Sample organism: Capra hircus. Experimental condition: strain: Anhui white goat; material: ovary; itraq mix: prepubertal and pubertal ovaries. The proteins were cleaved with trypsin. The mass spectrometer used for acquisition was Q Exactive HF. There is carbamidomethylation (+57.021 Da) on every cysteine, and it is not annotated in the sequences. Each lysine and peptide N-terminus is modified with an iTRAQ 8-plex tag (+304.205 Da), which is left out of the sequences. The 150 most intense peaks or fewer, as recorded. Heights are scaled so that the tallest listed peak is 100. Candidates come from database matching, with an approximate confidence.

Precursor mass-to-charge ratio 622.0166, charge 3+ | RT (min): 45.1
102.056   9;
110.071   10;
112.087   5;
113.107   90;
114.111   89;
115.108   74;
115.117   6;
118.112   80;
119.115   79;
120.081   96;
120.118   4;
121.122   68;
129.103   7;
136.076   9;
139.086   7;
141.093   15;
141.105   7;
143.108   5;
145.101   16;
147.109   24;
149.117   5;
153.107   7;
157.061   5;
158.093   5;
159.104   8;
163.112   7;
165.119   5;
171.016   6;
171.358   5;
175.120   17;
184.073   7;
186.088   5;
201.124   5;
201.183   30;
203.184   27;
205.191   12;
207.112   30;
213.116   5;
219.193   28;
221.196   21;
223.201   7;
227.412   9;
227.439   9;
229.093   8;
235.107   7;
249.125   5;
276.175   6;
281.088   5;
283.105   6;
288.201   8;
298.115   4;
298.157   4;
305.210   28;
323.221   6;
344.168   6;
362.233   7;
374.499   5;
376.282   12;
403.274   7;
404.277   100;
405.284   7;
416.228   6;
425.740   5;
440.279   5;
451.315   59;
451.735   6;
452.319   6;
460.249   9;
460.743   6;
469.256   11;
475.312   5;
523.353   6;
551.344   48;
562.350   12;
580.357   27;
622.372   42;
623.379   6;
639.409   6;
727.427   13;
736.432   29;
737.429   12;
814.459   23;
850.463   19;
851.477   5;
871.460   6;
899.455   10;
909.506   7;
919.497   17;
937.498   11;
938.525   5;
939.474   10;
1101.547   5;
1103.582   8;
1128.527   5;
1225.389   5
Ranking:
* VFANNSLSFEK	0.99
Formula: C71[13C]14H134N20[15N]2O24
Backbone bonds with an ion: 9 of 10
Observed mass: 1863.028 Da
Stretches of unproven order: A3-N4
Marked peaks: 404.277 [b(1)+], 113.107 [reporter], 114.111 [reporter], 118.112 [reporter], 119.115 [reporter], 115.108 [reporter], 121.122 [reporter], 451.315 [y(1)+], 551.344 [b(2)+], 736.432 [b(4)+], 305.210 [whole tag], 580.357 [y(2)+], 814.459 [y(4)+], 850.463 [b(5)+], 919.497 [b(6)-H2O+], 727.427 [y(3)+], 562.350 [y(2)-H2O+], 376.282 [a(1)+], 737.429 [b(4)+ isotope], 937.498 [b(6)+], 102.056 [imm E], 909.506 [a(6)+], 405.284 [b(1)+ isotope], 523.353 [a(2)+], 452.319 [y(1)+ isotope], 115.117 [reporter], 120.118 [reporter]